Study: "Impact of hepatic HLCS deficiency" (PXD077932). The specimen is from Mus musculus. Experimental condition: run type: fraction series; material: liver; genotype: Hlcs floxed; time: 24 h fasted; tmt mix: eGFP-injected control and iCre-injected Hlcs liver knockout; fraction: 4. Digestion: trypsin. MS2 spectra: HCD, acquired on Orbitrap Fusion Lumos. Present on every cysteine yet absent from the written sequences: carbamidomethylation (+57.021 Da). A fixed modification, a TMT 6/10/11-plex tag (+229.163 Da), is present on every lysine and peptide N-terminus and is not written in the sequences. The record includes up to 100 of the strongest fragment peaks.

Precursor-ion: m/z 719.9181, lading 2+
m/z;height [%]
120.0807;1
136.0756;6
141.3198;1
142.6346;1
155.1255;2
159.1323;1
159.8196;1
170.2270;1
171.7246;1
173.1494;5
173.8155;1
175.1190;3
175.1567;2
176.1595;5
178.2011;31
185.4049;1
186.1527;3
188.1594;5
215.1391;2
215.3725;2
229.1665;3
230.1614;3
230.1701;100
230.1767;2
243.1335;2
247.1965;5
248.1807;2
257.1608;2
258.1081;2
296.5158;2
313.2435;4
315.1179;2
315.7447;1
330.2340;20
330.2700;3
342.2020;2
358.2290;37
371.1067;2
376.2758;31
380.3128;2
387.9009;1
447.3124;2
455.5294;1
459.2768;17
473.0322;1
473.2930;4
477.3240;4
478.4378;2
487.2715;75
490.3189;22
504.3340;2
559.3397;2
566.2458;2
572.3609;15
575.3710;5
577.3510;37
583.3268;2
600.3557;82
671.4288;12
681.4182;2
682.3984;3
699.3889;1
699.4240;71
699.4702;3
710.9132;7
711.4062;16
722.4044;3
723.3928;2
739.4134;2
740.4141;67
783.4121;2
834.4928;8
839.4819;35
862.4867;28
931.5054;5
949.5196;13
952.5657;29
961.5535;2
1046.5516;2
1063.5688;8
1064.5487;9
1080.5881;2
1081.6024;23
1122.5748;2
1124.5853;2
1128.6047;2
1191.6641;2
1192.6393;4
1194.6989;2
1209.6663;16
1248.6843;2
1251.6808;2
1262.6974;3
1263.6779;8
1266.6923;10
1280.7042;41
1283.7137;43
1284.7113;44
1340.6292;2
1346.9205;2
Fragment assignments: {"Imm-Y": 136.08, "int. EL-CO": 215.14, "cleaved tag": 230.17, "int. EL": 243.13, "a1+": 330.23, "int. ELV": 342.20, "b1+": 358.23, "y1+": 376.28, "a2+": 459.28, "y2-NH3+": 473.29, "b2+": 487.27, "y2+": 490.32, "y3-H2O+": 559.34, "a3+": 572.36, "y3+": 577.35, "b3-NH3+": 583.33, "b3+": 600.36, "a4+": 671.43, "b4-H2O+": 681.42, "b4-NH3+": 682.40, "b4+": 699.42, "precursor-H2O++": 710.91, "precursor-NH3++": 711.41, "y4-H2O+": 722.40, "y4-NH3+": 723.39, "y4+": 740.41, "a5+": 834.49, "y5+": 839.48, "b5+": 862.49, "b6-H2O+": 931.51, "b6+": 949.52, "y6+": 952.57, "b7+": 1063.57, "y7+": 1081.60}
Assignment: QELVYSNK (99%)
Modified residues: only the fixed ones; Elemental formula: C59[13C]8H109N13[15N]2O19; Calculated monoisotopic mass: 1437.8233 Da; Precursor error: -1.2 ppm; Explained intensity: 70%; Bonds covered: 7 of 7; Organism: Mus musculus